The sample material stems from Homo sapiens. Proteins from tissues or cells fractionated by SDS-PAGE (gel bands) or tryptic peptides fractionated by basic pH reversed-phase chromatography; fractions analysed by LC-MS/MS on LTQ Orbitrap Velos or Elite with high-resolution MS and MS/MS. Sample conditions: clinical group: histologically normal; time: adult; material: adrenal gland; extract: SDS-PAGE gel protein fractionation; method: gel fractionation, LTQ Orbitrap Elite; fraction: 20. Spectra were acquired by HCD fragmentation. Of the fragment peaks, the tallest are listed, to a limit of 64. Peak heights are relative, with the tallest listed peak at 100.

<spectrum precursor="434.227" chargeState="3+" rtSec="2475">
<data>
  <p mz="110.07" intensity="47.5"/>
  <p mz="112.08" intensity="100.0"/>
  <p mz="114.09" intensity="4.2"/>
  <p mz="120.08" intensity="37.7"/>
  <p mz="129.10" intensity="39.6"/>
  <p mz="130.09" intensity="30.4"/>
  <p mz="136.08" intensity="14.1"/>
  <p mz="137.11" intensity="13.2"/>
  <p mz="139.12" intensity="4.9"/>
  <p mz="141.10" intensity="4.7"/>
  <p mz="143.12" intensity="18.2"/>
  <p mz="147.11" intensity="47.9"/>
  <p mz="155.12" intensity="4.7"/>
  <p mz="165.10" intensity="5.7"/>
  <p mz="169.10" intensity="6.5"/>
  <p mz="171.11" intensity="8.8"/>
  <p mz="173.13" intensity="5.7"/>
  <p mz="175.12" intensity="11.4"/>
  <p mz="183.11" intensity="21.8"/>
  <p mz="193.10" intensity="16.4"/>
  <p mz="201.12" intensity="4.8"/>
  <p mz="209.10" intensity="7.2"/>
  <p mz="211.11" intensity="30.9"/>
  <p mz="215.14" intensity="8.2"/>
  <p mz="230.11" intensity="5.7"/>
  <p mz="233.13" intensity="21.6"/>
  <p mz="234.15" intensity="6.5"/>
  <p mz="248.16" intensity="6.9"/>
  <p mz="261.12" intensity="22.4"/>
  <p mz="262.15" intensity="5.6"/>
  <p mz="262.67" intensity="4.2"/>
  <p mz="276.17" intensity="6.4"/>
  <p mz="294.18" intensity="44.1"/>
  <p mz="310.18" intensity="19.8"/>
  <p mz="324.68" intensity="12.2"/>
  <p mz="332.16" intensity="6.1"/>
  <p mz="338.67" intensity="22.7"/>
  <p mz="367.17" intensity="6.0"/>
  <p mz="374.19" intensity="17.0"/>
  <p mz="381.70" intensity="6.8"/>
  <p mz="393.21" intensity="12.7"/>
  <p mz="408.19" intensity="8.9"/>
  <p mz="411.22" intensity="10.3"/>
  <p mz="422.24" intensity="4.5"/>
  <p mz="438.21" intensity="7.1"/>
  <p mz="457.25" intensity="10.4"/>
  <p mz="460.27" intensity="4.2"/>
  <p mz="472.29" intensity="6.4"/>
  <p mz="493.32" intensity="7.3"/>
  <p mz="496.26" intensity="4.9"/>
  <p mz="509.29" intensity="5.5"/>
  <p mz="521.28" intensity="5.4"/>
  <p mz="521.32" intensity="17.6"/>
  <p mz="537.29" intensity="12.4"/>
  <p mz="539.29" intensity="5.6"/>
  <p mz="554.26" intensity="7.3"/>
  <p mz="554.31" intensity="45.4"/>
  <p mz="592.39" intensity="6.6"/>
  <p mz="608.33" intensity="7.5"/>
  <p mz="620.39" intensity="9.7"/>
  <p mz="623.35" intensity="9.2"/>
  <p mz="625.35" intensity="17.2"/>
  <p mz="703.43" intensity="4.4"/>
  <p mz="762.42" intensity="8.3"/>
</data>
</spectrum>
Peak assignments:
147.11 → y1+
294.18 → y2+
381.70 → y6++
211.11 → b2+
310.18 → b3+
411.22 → b4+
338.67 → b6++
374.19 → b7++
129.10 → y1-H2O+
130.09 → y1-NH3+
276.17 → y2-H2O+
193.10 → b2-H2O+
393.21 → b4-H2O+
112.08 → a1+
183.11 → a2+
141.10 → AP-CO internal
143.12 → AV-CO internal
169.10 → AP internal
171.11 → AV internal
173.13 → VT-CO internal
201.12 → VT internal
209.10 → HA internal
230.11 → TQ internal
233.13 → PY-CO internal
261.12 → PY internal
332.16 → APY internal
367.17 → TQH internal
408.19 → PYF internal
438.21 → TQHA internal
110.07 → immonium H
120.08 → immonium F
136.08 → immonium Y
Sequence: [Acetyl]-PAVTQHAPYFK
How sure: 99%
Runners-up: nothing close
Elemental formula: C62H89N15O16 | Source protein: Thioredoxin-dependent peroxide reductase, mitochondrial (PRDX3, P30048) | Position in protein: 63-73 | Organism: Homo sapiens | Precursor neutral mass: 1299.659 Da | Order not fixed by the main ion series: P1-A2, P8-Y9